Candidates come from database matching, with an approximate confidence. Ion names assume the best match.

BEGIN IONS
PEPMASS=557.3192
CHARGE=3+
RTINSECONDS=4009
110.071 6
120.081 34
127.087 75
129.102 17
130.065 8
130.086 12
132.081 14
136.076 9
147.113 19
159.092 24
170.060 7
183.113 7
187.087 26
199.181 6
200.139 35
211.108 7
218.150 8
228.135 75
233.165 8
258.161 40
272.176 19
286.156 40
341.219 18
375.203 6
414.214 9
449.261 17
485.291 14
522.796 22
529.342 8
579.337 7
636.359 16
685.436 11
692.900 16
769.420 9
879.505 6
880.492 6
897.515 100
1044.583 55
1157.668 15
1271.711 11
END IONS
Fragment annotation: F immonium = 120.081, y1-18 = 129.102, y1-17 = 130.086, y1 = 147.113, W immonium = 159.092, y2-18 = 200.139, y2 = 218.150, int(IN) = 228.135, a2 = 258.161, b2 = 286.156, int(INI) = 341.219, int(NIF) = 375.203, int(WIN) = 414.214, y8(2+) = 449.261, y9(2+) = 522.796, y10(2+) = 579.337, y11(2+) = 636.359, y6 = 685.436, y12(2+) = 692.900, y8-18 = 879.505, y8-17 = 880.492, y8 = 897.515, y9 = 1044.583, y10 = 1157.668, y11 = 1271.711
Top candidate: VWINIFPDRPITAK (confidence 99%)
Modified residues: none
Molecular formula: C80H124N20O19
Precursor mass error: +0.4 ppm
Matched intensity: 74%
Cleavages seen: 8 of 13
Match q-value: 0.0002
From protein: Large ribosomal subunit protein uL16 (rplP, A0A857DG12)
Position in protein: 64-77
Precursor neutral mass: 1668.936 Da
Order not fixed by the main ion series: V1-W2, P7-D8, R9-T12

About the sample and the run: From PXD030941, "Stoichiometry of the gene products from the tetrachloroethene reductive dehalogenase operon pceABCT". In terms of species, the sample is from Dehalobacter restrictus. The protease here was trypsin. Tandem mass spectra were obtained on Orbitrap Exploris 480 by means of HCD fragmentation.